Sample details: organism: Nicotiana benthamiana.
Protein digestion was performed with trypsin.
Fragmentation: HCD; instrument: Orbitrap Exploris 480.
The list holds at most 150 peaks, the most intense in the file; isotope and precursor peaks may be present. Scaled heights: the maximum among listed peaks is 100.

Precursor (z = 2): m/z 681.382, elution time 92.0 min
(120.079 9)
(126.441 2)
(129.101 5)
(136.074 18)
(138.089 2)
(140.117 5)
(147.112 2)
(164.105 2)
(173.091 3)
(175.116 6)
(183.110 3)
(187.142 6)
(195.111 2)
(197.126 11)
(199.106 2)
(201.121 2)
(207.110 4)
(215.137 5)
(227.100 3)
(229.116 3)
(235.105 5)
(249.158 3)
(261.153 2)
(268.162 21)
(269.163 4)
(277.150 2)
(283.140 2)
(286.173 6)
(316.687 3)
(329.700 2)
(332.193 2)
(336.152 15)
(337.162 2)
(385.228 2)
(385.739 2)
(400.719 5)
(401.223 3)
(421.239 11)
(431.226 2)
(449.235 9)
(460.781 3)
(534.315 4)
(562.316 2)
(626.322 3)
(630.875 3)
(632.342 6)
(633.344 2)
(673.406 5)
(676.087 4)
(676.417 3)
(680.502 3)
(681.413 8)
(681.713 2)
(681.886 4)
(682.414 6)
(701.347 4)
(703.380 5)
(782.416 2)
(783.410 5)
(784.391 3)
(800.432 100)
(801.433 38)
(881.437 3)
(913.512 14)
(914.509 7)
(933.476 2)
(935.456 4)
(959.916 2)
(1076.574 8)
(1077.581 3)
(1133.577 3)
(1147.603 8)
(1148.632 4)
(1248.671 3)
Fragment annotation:
175.116  y1
632.342  y6
703.380  y7
800.432  y8
400.719  y8(2+)
913.512  y9
1076.574  y10
1147.603  y11
1248.671  y12
215.137  b2
286.173  b3
449.235  b4
562.316  b5
783.410  y8-NH3
197.126  b2-H2O
268.162  b3-H2O
431.226  b4-H2O
187.142  a2
421.239  a4
173.091  int TA
207.110  int AY-CO
235.105  int AY
249.158  int YL-CO
277.150  int YL
336.152  int TAY
120.079  imm(F)
136.074  imm(Y)
269.163  b3-H2O isotope
401.223  y8(2+) isotope
633.344  y6 isotope
801.433  y8 isotope
914.509  y9 isotope
1077.581  y10 isotope
Proposed sequence: ITAYLPAGGPFVR, 99%
Monoisotopic mass: 1360.7503 Da; Matched intensity: 73%; Cleavages seen: 8 of 12; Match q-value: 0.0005; Precursor neutral mass: 1360.749 Da